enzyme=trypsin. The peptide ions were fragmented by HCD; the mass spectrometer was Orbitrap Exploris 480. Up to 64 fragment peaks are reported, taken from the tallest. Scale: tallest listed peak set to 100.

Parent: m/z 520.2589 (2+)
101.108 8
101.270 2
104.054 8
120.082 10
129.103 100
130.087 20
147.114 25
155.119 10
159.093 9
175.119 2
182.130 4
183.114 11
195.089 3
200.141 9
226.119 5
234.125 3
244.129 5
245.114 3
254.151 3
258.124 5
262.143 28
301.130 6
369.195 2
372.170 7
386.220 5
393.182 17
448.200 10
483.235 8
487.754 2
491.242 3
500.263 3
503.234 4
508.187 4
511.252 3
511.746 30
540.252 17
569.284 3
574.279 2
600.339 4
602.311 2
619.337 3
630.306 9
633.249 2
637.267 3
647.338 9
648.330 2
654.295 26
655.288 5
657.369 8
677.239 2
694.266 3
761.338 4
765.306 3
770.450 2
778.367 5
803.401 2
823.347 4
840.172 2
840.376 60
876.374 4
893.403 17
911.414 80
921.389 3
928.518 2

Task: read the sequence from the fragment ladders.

Precursor at m/z 520.2589 and 2+, hence neutral mass 1038.503 Da.

Start at 19.018 (water plus a proton) and follow the y series from the C-terminus:
y1 147.114: +128.096 = K
y2 262.143: +115.029 = D
y3 393.182: +131.039 = M
y4 540.252: +147.070 = F
y5 654.295: +114.043 = N
y6 840.376: +186.081 = W
y7 911.414: +71.038 = A
End of the y ladder to MH+: 128.10 = K

b ions read from the N-terminal end; the starting point is a proton (1.007):
b2 200.141: +199.134 = perhaps A + K (order unknown)
b3 386.220: +186.079 = W
b4 500.263: +114.043 = N
b5 647.338: +147.075 = F
b7 893.403: +246.065 = perhaps D + M (order unknown)
The gap from the last b ion to the whole peptide (MH+, less water) is 128.10, which corresponds to K

KAWNFMDK is the matched peptide, and its calculated mass is 1038.496 Da.

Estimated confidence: 99%
Ion assignments:
147.11 y1 +K
262.14 y2 +D
393.18 y3 +M
540.25 y4 +F
654.30 y5 +N
840.38 y6 +W
911.41 y7 +A
200.14 b2 +KA
386.22 b3 +W
500.26 b4 +N
647.34 b5 +F
893.40 b7 +MD
129.10 y1-18
130.09 y1-17
244.13 y2-18
245.11 y2-17
637.27 y5-17
823.35 y6-17
182.13 b2-18
183.11 b2-17
369.20 b3-17
483.24 b4-17
630.31 b5-17
876.37 b7-17
101.11 a1
619.34 a5
511.25 p-18^2+
511.75 p-17^2+
258.12 int(AW)
301.13 int(WN)
372.17 int(AWN)
448.20 int(WNF)
508.19 int(NFMD)
104.05 imm M
120.08 imm F
159.09 imm W